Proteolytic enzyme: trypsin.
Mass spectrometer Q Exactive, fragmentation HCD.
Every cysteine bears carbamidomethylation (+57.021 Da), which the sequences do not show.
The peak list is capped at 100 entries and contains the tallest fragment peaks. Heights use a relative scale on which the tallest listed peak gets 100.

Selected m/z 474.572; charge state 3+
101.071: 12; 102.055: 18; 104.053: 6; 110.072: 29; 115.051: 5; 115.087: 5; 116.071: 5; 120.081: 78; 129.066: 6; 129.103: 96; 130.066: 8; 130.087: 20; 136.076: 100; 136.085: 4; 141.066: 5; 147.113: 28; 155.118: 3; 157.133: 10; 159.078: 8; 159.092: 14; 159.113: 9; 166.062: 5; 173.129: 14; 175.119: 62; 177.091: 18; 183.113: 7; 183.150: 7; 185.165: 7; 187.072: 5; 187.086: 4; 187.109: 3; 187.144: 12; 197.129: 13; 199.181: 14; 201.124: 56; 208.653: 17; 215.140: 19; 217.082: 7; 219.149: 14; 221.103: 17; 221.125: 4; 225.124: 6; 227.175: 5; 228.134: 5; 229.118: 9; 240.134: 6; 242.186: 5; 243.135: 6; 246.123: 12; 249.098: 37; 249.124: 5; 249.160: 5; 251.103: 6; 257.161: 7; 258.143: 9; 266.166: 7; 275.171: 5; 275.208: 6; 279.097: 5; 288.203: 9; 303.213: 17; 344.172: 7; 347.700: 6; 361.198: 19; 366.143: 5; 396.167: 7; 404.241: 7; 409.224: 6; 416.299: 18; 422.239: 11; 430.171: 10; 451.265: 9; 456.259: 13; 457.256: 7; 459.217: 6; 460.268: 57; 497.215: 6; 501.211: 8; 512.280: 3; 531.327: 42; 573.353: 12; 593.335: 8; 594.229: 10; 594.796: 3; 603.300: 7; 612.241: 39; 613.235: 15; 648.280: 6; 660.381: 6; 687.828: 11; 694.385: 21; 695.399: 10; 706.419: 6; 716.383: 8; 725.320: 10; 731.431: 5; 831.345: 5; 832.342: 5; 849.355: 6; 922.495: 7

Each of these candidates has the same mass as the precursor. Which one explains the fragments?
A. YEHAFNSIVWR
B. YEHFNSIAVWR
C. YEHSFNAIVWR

A (YEHAFNSIVWR). Matched b and y ions by option: 9 for A, 5 for B and 6 for C.

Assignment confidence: 0.99
Peak identities: y1 175.12, y2 361.20, y3 460.27, y4 573.35, y5 660.38, b3 430.17, b4 501.21, b5 648.28, b7 849.36, y2-17 344.17, b7-18 831.35, imm E 102.06, imm H 110.07, imm F 120.08, imm Y 136.08, imm W 159.09, b7-18 M+1 832.34